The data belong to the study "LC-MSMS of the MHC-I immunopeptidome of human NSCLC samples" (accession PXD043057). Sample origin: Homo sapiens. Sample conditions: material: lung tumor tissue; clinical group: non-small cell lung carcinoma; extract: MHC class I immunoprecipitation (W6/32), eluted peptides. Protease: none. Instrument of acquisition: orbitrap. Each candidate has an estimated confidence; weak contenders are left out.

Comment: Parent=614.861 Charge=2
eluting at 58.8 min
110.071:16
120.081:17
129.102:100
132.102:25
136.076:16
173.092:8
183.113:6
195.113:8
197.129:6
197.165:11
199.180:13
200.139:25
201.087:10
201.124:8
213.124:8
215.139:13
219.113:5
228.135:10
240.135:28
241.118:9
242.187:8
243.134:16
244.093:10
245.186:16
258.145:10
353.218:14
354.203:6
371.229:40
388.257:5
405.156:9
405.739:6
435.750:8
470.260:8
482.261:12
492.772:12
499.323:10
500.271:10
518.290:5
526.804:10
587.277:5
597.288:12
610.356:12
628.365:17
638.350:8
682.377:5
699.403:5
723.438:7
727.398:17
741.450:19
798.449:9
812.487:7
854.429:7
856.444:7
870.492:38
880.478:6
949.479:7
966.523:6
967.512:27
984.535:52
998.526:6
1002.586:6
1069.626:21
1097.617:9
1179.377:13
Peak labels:
- y1, 132.10
- y2, 245.19
- b2, 258.15
- b3, 371.23
- b4, 499.32
- b5, 628.37
- b6, 741.45
- b7, 870.49
- b7++, 435.75
- b8, 984.54
- b8++, 492.77
- b9, 1097.62
- y4-H2O, 470.26
- b2-H2O, 240.14
- b2-NH3, 241.12
- b3-H2O, 353.22
- b3-NH3, 354.20
- b5-H2O, 610.36
- b6-H2O, 723.44
- b8-H2O, 966.52
- b8-NH3, 967.51
- a9, 1069.63
- NL-CO internal, 200.14
- EI-CO internal, 215.14
- NL internal, 228.14
- IK internal, 242.19
- EI internal, 243.13
- EN internal, 244.09
- EIKE internal, 500.27
Rank 1: KEIKELENLL
Reliability: high
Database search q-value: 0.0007; Protein match: Golgin subfamily B member 1 (GOLGB1, Q14789); Location: 2408-2417; Taxon: Homo sapiens; Measured neutral mass: 1227.707 Da; Order taken from the database: K1-E2